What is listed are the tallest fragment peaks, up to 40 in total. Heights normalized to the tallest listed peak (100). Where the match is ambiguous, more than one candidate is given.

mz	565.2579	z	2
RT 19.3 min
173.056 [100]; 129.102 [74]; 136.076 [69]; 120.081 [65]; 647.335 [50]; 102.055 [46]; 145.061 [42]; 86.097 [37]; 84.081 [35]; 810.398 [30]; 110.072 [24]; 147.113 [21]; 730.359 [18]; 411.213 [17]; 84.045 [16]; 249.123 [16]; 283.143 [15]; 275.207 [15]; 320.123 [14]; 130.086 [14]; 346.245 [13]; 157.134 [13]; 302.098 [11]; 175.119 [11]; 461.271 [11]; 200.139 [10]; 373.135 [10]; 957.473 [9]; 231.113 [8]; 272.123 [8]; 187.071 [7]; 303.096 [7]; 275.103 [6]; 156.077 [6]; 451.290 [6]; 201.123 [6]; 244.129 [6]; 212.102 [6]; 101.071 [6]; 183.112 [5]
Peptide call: [Carbamyl]-EFYGEDAKK 90%
Modified residues: carbamylation on the N-terminus; Monoisotopic mass: 1128.5088 Da; Error: -6.6 ppm; Share of listed intensity explained: 75%; Protein: Aldehyde dehydrogenase, dimeric NADP-preferring (ALDH3A1, P30838); Protein positions: 270-278; Organism: Homo sapiens; Precursor neutral mass: 1128.501 Da; Residues whose order the peaks leave open: G4-E5
Peaks accounted for:
84.045  imm(E-H2O)
84.081  imm(K-NH3)
102.055  imm(E)
120.081  imm(F)
129.102  y1-H2O
130.086  y1-NH3
136.076  imm(Y)
145.061  a1
147.113  y1
173.056  b1
187.071  int. GE
200.139  int. AK
275.207  y2
302.098  int. GED
320.123  b2
346.245  y3
373.135  int. GEDA
461.271  y4
647.335  y6
810.398  y7
957.473  y8

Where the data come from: The sample originates from Homo sapiens. The sample was digested using trypsin. MS2 fragmentation method: HCD.